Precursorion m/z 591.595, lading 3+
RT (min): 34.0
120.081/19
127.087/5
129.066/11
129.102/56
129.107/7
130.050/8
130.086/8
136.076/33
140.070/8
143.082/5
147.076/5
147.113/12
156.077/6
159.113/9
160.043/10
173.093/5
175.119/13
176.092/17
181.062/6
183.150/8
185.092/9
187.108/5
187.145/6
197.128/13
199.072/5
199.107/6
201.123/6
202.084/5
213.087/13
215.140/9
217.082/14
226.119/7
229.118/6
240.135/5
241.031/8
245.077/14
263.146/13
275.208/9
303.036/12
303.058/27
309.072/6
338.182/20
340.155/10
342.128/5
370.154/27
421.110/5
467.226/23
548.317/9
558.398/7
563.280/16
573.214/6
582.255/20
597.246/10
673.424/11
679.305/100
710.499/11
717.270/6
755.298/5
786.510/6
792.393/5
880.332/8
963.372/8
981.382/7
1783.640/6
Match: DENKDDYTIPDEYR (high, 99%)
Calculated mass: 1771.7537 Da
Intensity explained: 37%
Protein: Matrin-3 (MATR3, P43243)
Protein's organism: Homo sapiens
Specificity: one end was not made by the enzyme
Stretches of unproven order: D1-E2, N3-D6
Explained peaks: 679.31 y5, 136.08 immonium Y, 467.23 y3, 582.26 y4, 338.18 y2, 245.08 b2, 217.08 a2, 175.12 y1, 340.16 y5²⁺, 880.33 b7, 963.37 b8-H2O, 981.38 b8, 717.27 b6, 792.39 y6, 342.13 PDE internal

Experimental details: The sample was prepared from Homo sapiens. Protein digestion was performed with trypsin. The measurements used Q Exactive HF as the mass spectrometer and HCD for fragmentation.